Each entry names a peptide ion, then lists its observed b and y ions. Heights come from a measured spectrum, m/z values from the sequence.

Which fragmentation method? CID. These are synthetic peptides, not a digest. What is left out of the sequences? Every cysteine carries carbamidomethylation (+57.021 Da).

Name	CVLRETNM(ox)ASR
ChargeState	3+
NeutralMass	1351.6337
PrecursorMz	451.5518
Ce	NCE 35
240.615 (20) y4^2+
260.106 (110) b2
262.151 (40) y2
297.637 (20) y5^2+
329.671 (10) b5^2+
333.188 (90) y3
348.161 (10) y6^2+
373.190 (20) b3
380.195 (30) b6^2+
412.682 (10) y7^2+
437.216 (40) b7^2+
480.223 (50) y4
490.733 (110) y8^2+
510.734 (50) b8^2+
529.292 (10) b4
547.275 (999) y9^2+
594.266 (40) y5
596.809 (60) y10^2+
658.334 (10) b5
759.382 (10) b6

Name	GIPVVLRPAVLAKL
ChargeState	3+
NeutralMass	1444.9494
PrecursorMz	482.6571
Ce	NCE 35
368.247 (80) b7^2+
540.369 (40) y10^2+
638.429 (999) y12^2+
711.476 (80) y7

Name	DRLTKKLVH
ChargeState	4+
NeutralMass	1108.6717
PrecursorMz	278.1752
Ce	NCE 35
136.571 (38) b2^2+
156.077 (557) y1
184.618 (346) y3^2+
208.811 (58) y5^3+
242.494 (154) y6^3+
243.637 (38) b4^2+
248.157 (96) b6^3+
248.666 (96) y4^2+
255.145 (999) y2
272.135 (519) b2
285.852 (38) b7^3+
307.685 (77) b5^2+
312.713 (384) y5^2+
318.875 (115) b8^3+
332.222 (365) y8^3+
363.237 (999) y6^2+
368.229 (250) y3
371.732 (365) b6^2+
385.219 (135) b3
419.779 (173) y7^2+
428.274 (38) b7^2+
496.324 (38) y4

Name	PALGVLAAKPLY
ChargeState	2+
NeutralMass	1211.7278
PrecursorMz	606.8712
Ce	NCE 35
182.081 (20) y1
282.181 (130) b3
295.165 (30) y2
339.203 (210) b4
392.218 (380) y3
411.266 (60) b9^2+
438.271 (539) b5
459.792 (30) b10^2+
516.334 (150) b11^2+
520.313 (360) y4
551.355 (539) b6
558.345 (30) y11^2+
591.350 (410) y5
622.392 (310) b7
662.387 (589) y6
693.429 (450) b8
775.471 (999) y7
821.524 (480) b9
874.540 (120) y8
918.577 (20) b10
931.561 (310) y9
1031.661 (180) b11
1044.645 (220) y10
1115.682 (30) y11

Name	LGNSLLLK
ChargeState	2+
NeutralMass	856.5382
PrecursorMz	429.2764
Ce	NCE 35
147.113 (170) y1
171.113 (350) b2
260.197 (220) y2
285.156 (90) b3
344.224 (70) y6^2+
372.188 (70) b4
373.281 (210) y3
485.272 (50) b5
486.365 (170) y4
573.397 (300) y5
598.356 (90) b6
687.440 (999) y6
711.440 (90) b7
744.461 (919) y7

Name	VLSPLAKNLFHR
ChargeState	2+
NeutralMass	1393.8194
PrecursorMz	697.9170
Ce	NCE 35
213.160 (10) b2
300.192 (20) b3
312.178 (40) y2
443.256 (40) y7^2+
459.246 (60) y3
468.797 (10) b9^2+
499.798 (30) y8^2+
510.329 (20) b5
548.325 (999) y9^2+
572.330 (60) y4
581.366 (40) b6
591.841 (889) y10^2+
648.383 (110) y11^2+
686.373 (190) y5
814.468 (190) y6
823.504 (10) b8
885.505 (170) y7
936.588 (20) b9
998.589 (50) y8
1083.656 (30) b10
1095.642 (160) y9
1182.674 (100) y10
1220.715 (80) b11